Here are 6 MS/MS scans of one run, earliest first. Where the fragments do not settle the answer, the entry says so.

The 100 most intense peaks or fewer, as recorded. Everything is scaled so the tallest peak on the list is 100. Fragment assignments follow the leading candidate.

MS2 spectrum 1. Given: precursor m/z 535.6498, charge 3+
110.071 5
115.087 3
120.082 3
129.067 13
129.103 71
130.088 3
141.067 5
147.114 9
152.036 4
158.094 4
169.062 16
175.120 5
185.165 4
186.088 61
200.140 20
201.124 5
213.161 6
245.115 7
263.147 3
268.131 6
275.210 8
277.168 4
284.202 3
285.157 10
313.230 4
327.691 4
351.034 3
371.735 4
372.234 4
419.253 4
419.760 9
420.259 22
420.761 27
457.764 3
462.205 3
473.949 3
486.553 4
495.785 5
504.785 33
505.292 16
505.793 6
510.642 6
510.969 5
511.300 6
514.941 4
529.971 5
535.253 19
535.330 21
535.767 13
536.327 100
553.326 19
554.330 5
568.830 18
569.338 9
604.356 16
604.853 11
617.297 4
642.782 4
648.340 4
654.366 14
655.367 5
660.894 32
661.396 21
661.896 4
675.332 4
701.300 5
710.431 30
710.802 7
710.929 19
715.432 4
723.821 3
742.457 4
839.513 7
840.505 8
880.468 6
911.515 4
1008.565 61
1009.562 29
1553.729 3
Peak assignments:
- y1, 147.11
- y4, 553.33
- y4^2+, 277.17
- y5, 654.37
- y5^2+, 327.69
- y8, 911.52
- y9, 1008.57
- y9^2+, 504.79
- y10^2+, 568.83
- y11^2+, 604.36
- y12^2+, 660.89
- y13^2+, 710.43
- b2, 186.09
- b3, 285.16
- y1-H2O, 129.10
- y1-NH3, 130.09
- y9-H2O^2+, 495.79
- b2-NH3, 169.06
- b3-NH3, 268.13
- a2, 158.09
- prec-NH3^3+, 529.97
- internal VL-CO, 185.17
- internal AK, 200.14
- internal SI, 201.12
- internal VL, 213.16
- H immonium, 110.07
- y9^2+ M+1, 505.29
- y9^2+ M+2, 505.79
- y4 M+1, 554.33
- y11^2+ M+1, 604.85
- y5 M+1, 655.37
- y12^2+ M+1, 661.40
- y12^2+ M+2, 661.90
- y13^2+ M+1, 710.93
- y9 M+1, 1009.56
Assignment: GQVLAKPGSITPH(ox)RK (confidence 0.55); else GQVLAKPGSITP(ox)HRK (confidence 0.20)
Same sequence; the site is what is uncertain.

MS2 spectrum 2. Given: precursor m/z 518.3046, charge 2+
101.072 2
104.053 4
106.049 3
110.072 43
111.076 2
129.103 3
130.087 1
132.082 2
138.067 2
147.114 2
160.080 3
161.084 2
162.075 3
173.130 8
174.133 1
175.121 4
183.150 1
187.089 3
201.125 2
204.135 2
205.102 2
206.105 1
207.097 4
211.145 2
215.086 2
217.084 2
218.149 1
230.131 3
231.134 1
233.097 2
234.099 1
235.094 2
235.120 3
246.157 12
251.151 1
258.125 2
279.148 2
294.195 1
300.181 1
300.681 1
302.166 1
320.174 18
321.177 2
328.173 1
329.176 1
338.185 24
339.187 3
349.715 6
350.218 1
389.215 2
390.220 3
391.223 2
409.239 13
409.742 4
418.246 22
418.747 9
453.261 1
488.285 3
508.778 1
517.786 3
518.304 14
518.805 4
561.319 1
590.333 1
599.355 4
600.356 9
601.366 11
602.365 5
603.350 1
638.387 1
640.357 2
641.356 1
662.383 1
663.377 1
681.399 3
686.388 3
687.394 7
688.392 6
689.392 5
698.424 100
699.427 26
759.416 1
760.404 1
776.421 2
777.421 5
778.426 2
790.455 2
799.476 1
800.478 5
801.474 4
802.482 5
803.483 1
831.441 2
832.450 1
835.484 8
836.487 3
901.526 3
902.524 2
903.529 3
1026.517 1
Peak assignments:
- y1, 175.12
- y2, 246.16
- y4, 488.29
- y5, 601.37
- y6, 698.42
- y6^2+, 349.72
- y7, 835.48
- y7^2+, 418.25
- b2, 201.13
- b3, 338.19
- b7, 790.46
- y6-NH3, 681.40
- y7-H2O^2+, 409.24
- b3-H2O, 320.17
- a2, 173.13
- prec^2+, 518.30
- internal PL-CO, 183.15
- internal PL, 211.15
- internal HP, 235.12
- internal IH, 251.15
- H immonium, 110.07
- H immonium M+1, 111.08
- a2 M+1, 174.13
- b3-H2O M+1, 321.18
- b3 M+1, 339.19
- y6^2+ M+1, 350.22
- y7-H2O^2+ M+1, 409.74
- y7^2+ M+1, 418.75
- prec^2+ M+1, 518.81
- y5 M+1, 602.37
- y6 M+1, 699.43
- y7 M+1, 836.49
Assignment: SIHPLLEAR (confidence 0.99)

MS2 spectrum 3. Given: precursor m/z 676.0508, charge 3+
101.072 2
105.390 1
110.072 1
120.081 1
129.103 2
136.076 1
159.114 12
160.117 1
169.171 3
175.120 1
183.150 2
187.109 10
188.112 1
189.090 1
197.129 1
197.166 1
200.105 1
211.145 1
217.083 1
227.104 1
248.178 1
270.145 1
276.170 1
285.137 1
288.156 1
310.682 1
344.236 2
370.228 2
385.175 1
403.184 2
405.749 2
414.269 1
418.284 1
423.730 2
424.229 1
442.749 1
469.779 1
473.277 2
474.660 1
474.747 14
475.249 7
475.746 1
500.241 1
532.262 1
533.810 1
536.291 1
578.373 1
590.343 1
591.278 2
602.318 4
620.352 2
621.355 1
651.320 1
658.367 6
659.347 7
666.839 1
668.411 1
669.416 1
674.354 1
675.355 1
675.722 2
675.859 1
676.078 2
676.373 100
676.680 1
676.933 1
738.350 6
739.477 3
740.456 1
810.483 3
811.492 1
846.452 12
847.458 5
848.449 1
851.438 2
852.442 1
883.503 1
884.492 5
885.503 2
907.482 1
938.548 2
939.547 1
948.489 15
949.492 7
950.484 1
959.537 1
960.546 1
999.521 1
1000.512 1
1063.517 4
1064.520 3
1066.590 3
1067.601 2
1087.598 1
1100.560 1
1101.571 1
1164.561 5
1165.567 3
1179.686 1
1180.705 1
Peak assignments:
- y5, 620.35
- y5^2+, 310.68
- y7, 846.45
- y7^2+, 423.73
- y8, 959.54
- y9, 1087.60
- b6, 668.41
- b7^2+, 370.23
- b8, 810.48
- b8^2+, 405.75
- b9, 938.55
- b9^2+, 469.78
- b10, 1066.59
- b10^2+, 533.81
- b11, 1179.69
- b11^2+, 590.34
- y1-H2O, 129.10
- y2-NH3, 187.11
- prec^3+, 675.72
- Q immonium, 101.07
- Y immonium, 136.08
- y2-NH3 M+1, 188.11
- y7^2+ M+1, 424.23
- y5 M+1, 621.36
- b6 M+1, 669.42
- b8 M+1, 811.49
- y7 M+1, 847.46
- b9 M+1, 939.55
- y8 M+1, 960.55
- b10 M+1, 1067.60
Assignment: RLVGLEAAQQLPEPYRGK isolated at M+1 (confidence 0.90)

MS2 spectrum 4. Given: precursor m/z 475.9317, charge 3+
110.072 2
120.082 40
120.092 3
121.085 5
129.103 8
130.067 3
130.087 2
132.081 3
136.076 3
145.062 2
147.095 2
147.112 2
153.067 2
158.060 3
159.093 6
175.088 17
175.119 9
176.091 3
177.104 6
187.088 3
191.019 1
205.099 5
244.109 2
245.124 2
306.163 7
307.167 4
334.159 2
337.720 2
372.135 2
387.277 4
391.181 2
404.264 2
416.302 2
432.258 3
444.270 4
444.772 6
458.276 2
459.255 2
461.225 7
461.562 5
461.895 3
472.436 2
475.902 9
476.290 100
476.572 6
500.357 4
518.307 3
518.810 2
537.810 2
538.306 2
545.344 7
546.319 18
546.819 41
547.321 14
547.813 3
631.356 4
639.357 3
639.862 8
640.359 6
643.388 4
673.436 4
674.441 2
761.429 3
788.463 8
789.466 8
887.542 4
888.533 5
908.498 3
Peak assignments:
- y1, 175.12
- y3, 416.30
- y4, 545.34
- y5, 673.44
- y6, 788.46
- y7, 887.54
- y7^2+, 444.27
- y9^2+, 546.32
- y10^2+, 639.36
- b2, 334.16
- b3, 391.18
- y9-NH3^2+, 537.81
- a2, 306.16
- F immonium, 120.08
- W immonium, 159.09
- F immonium M+1, 121.09
- y7^2+ M+1, 444.77
- y9^2+ M+1, 546.82
- y9^2+ M+2, 547.32
- y10^2+ M+1, 639.86
- y10^2+ M+2, 640.36
- y5 M+1, 674.44
- y6 M+1, 789.47
Assignment: FWGFVDKEKIR isolated at M+1 (confidence 0.99)

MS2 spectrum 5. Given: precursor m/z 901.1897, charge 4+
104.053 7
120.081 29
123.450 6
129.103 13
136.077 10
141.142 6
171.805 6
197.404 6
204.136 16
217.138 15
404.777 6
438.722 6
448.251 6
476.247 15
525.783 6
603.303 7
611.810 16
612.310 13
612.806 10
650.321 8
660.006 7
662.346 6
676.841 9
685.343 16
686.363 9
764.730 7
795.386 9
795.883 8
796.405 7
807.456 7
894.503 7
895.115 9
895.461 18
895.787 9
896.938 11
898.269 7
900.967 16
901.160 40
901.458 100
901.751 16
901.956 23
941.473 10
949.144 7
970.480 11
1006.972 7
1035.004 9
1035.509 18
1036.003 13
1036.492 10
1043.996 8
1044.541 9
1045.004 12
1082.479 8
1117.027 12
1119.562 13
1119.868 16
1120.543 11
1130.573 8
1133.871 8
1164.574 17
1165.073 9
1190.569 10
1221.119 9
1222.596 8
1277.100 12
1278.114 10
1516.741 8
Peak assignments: no assignments
Assignment: no peptide assigned

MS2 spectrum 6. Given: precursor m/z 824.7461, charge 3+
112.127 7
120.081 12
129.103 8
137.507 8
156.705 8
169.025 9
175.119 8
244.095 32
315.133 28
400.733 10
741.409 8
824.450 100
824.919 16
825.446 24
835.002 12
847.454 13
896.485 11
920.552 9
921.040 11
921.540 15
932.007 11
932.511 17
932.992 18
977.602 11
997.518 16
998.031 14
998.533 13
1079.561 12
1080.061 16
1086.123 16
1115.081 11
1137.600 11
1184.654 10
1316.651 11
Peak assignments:
- y1, 175.12
- y10, 1137.60
- y16^2+, 896.49
- y17^2+, 932.01
- y18^2+, 997.52
- b2, 244.10
- b3, 315.13
- y17^2+ M+1, 932.51
Assignment: DQAYMAVLVDDLVTKGTSEPYR isolated at M+1 (confidence 0.90)

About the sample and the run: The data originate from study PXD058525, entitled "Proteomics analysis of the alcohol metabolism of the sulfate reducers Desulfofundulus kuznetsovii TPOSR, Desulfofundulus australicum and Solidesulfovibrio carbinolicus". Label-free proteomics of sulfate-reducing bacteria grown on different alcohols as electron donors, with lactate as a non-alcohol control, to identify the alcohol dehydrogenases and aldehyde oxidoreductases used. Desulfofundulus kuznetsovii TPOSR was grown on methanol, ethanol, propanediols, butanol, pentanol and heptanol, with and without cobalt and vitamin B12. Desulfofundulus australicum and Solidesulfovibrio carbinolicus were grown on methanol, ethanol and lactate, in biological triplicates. Conditions of this sample: material: cells; genotype: wild type; treatment: electron donor: ethanol; dose: 20 mM; medium: sulfate basal medium with cobalt and vitamin B12; time: mid-exponential phase. The peptides result from digestion with trypsin. Setup: Orbitrap Exploris 480, HCD.